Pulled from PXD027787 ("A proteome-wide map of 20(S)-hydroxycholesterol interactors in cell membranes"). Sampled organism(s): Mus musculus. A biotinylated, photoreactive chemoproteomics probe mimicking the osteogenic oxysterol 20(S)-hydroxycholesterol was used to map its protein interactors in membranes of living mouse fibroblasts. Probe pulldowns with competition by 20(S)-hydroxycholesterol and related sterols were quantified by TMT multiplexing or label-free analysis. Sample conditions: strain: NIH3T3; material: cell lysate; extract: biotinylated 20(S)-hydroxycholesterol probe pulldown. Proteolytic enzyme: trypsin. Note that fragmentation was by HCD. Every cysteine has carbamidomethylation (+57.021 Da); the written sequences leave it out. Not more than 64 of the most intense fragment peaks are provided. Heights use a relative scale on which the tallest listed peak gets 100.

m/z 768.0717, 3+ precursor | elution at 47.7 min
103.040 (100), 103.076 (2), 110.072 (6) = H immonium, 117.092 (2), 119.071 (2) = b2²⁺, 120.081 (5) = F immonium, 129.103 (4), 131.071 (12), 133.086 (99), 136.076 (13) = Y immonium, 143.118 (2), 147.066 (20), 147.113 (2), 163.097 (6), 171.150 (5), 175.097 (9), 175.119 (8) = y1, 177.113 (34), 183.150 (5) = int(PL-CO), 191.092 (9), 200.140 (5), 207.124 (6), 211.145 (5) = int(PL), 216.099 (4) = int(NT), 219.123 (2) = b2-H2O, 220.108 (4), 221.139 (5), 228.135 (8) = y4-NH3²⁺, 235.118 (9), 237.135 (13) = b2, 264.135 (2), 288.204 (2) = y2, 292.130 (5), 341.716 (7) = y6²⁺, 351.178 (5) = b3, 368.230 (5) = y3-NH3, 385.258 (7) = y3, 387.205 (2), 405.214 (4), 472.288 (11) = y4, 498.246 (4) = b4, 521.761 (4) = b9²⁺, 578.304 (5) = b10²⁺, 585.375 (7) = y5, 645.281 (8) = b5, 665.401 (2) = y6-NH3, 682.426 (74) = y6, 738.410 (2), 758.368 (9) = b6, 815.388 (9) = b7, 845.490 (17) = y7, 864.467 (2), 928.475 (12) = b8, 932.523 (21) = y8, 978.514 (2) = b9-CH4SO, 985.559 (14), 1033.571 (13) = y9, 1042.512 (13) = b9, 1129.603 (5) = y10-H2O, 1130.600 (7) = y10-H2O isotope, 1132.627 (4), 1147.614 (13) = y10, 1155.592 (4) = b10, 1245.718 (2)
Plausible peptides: {"VHNFM[Oxidation]LGLNLNTSYPLSPLR": "99%"}
PTMs: oxidation on M5 | Monoisotopic mass: 2301.1940 Da | Precursor mass error: -0.3 ppm | Bond coverage: 18 of 19 | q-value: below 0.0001 | Organism: Mus musculus | Measured neutral mass: 2301.193 Da